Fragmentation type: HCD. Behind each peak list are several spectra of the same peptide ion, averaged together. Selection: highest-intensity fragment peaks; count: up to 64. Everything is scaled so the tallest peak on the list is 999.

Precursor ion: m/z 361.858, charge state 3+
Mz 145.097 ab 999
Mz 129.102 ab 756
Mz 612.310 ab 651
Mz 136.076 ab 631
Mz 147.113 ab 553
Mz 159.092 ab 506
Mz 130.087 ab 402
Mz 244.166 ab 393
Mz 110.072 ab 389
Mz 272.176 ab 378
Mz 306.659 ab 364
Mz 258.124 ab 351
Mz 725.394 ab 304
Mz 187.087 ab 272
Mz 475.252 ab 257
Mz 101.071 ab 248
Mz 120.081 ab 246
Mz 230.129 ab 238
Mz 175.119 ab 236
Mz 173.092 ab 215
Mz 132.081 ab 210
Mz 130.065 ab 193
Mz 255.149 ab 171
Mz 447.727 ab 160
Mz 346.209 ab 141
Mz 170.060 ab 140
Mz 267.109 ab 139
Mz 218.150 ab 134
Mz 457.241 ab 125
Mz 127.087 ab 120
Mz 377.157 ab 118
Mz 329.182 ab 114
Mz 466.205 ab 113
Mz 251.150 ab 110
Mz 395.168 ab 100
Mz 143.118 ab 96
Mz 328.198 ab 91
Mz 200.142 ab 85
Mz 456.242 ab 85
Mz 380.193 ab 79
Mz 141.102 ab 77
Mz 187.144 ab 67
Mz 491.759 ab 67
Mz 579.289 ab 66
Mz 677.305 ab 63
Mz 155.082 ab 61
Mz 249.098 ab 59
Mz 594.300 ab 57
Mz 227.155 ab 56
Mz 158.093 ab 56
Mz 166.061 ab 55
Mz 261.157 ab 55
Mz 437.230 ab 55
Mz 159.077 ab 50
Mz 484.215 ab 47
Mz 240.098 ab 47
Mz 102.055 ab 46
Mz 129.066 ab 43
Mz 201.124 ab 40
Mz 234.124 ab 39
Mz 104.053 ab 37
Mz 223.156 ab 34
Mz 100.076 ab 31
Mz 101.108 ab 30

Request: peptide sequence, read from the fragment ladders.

Since the precursor at m/z 361.858 has charge 3+, its neutral mass is 1082.552 Da.

y series read C-terminus first; origin at water plus a proton (19.018):
y1 147.113: +128.095 = K
y2 218.150: +71.037 = A
y3 346.209: +128.059 = Q
y4 475.252: +129.043 = E
y5 612.310: +137.058 = H
y6 725.394: +113.084 = L/I
Delta (MH+ - last y): 358.17 = a stretch of undetermined residues

Combined: {358.17}LHEQAK. These steps give only the mass of each gap. L is written for L/I.

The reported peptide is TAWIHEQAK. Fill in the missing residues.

358.17 Da is TAW, whose residues add up to 358.164.
The whole peptide comes to 1082.551 Da, against 1082.552 measured.

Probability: 99%
Matched peaks: 145.097 -> a2, 129.102 -> y1-H2O, 612.310 -> y5, 147.113 -> y1, 159.092 -> immonium W, 130.087 -> y1-NH3, 110.072 -> immonium H, 306.659 -> y5²⁺, 258.124 -> internal AW, 725.394 -> y6, 475.252 -> y4, 101.071 -> immonium Q, 230.129 -> internal AW-CO, 173.092 -> b2, 447.727 -> y7-NH3²⁺, 346.209 -> y3, 267.109 -> internal HE, 218.150 -> y2, 457.241 -> y4-H2O, 377.157 -> internal HEQ-H2O, 329.182 -> y3-NH3, 466.205 -> internal HEQA, 251.150 -> internal IH, 395.168 -> internal HEQ, 328.198 -> y3-H2O, 200.142 -> y2-H2O, 456.242 -> y7²⁺, 380.193 -> internal IHE, 491.759 -> y8²⁺, 155.082 -> b2-H2O, 249.098 -> internal HE-H2O, 594.300 -> y5-H2O, 437.230 -> internal WIH, 102.055 -> immonium E, 201.124 -> y2-NH3, 223.156 -> internal IH-CO, 101.108 -> immonium K